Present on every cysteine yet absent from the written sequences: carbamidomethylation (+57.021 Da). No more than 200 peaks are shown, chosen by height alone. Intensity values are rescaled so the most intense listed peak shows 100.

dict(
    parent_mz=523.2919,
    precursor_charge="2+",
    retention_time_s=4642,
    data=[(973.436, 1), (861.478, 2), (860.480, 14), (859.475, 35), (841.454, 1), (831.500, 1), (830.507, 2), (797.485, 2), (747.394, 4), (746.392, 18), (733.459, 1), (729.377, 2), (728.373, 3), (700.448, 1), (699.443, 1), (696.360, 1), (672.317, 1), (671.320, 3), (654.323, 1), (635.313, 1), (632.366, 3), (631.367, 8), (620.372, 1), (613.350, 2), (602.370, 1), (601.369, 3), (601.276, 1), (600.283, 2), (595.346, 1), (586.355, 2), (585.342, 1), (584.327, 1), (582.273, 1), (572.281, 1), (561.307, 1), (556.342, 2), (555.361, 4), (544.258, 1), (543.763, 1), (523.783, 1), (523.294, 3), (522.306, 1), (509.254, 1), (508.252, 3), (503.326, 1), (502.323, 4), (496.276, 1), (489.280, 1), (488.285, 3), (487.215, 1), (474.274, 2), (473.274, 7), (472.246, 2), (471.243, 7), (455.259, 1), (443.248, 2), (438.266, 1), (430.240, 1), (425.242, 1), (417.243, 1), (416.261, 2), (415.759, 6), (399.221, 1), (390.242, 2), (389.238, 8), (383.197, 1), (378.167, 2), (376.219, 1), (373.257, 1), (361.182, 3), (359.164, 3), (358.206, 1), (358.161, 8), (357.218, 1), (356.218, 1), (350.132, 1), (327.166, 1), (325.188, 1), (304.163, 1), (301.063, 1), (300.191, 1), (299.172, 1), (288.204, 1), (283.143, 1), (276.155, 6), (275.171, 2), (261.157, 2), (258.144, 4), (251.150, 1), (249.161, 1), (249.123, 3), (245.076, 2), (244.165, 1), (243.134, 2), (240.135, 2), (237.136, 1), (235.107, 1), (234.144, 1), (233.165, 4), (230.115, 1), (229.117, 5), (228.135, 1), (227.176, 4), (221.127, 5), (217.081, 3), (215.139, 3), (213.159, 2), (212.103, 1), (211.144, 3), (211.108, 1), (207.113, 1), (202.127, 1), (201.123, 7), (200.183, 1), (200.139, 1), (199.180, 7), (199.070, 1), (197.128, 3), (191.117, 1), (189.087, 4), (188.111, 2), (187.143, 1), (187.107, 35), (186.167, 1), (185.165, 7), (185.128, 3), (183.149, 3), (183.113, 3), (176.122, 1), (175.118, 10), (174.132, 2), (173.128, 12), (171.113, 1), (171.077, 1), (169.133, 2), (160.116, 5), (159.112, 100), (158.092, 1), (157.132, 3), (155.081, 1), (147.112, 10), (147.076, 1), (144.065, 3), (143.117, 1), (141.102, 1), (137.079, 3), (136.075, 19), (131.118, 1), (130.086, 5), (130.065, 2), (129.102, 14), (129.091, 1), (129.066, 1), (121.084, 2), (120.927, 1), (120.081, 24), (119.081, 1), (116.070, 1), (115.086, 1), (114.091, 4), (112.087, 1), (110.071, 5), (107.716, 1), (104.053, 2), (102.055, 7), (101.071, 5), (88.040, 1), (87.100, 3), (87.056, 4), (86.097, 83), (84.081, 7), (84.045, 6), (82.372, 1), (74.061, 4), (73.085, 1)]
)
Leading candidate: SVLDEILEK
ID confidence: 99%
Molecular formula: C46H80N10O17; Mass error: -1.0 ppm; Intensity explained: 64%; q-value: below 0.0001; Observed mass: 1044.569 Da; Residues whose order the peaks leave open: S1-V2
Peak labels: 84.045 E-H2O immonium | 84.081 K-NH3 immonium | 86.097 L/I immonium | 87.100 L/I immonium 13C | 88.040 D immonium | 102.055 E immonium | 129.102 y1-H2O+ | 130.086 y1-NH3+ | 147.112 y1+ | 159.112 a2+ | 160.116 a2+ 13C | 185.165 VL-CO internal | 186.167 VL-CO internal 13C | 187.107 b2+ | 188.111 b2+ 13C | 199.180 IL-CO internal | 200.183 IL-CO internal 13C | 201.123 LD-CO internal | 202.127 LD-CO internal 13C | 213.159 VL internal | 215.139 EI-CO internal | 217.081 DE-CO internal | 227.176 IL internal | 229.117 LD internal | 243.134 EI internal | 245.076 DE internal | 258.144 y2-H2O+ | 276.155 y2+ | 300.191 b3+ | 356.218 EIL internal | 357.218 EIL internal 13C | 358.161 LDE internal | 359.164 LDE internal 13C | 389.238 y3+ | 390.242 y3+ 13C | 430.240 y7++ | 471.243 LDEI internal | 472.246 LDEI internal 13C | 502.323 y4+ | 503.326 y4+ 13C | 523.294 precursor++ | 613.350 y5-H2O+ | 631.367 y5+ | 632.366 y5+ 13C | 746.392 y6+ | 747.394 y6+ 13C | 859.475 y7+ | 860.480 y7+ 13C | 861.478 y7+ 13C2

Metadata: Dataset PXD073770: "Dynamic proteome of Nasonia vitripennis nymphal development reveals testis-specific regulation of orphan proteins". Species of origin: Nasonia vitripennis. Proteins were subjected to digestion with trypsin. Data were collected on Q Exactive HF.